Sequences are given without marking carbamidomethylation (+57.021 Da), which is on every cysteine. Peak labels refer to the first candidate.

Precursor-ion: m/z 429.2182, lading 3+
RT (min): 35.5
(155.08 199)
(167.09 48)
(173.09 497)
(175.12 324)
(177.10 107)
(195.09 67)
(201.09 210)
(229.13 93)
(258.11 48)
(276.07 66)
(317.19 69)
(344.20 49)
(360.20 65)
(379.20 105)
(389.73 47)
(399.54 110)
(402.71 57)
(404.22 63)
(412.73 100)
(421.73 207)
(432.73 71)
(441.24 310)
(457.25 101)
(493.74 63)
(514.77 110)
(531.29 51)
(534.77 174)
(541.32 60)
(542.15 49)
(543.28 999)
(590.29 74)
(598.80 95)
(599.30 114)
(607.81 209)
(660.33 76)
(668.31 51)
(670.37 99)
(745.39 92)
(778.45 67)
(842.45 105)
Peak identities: 167.09 -> internal GH-CO | 173.09 -> a(2) | 175.12 -> y(1) | 195.09 -> internal GH | 201.09 -> b(2) | 258.11 -> b(3) | 344.20 -> y(5)++ | 404.22 -> y(6)-NH3++ | 412.73 -> y(6)++ | 432.73 -> y(7)-NH3++ | 441.24 -> y(7)++ | 514.77 -> y(8)++ | 534.77 -> y(9)-NH3++ | 541.32 -> y(4)-NH3 | 543.28 -> y(9)++ | 598.80 -> y(10)-H2O++ | 599.30 -> y(10)-H2O++ isotope | 607.81 -> y(10)++ | 670.37 -> y(5)-NH3
Likeliest peptide: AEGFGHEVQRR
Match confidence: 0.99
Other contenders: nothing close
Calculated mass: 1284.6323 Da | Error: +0.3 ppm | Bond coverage: 7 of 10 | Protein: Glutamyl-tRNA(Gln) amidotransferase subunit A (gatA, Q5LP80) | Location: 355-365 | Residues the ladder does not order: E7-R10

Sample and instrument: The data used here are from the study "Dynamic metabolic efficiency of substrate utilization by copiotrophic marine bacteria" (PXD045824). Species in the dataset: Alteromonas macleodii and Ruegeria pomeroyi DSS-3. Recorded for this sample: strain: DSS-3; material: cells; medium: acetate. Proteolysis was carried out with trypsin. The instrument was Orbitrap Fusion.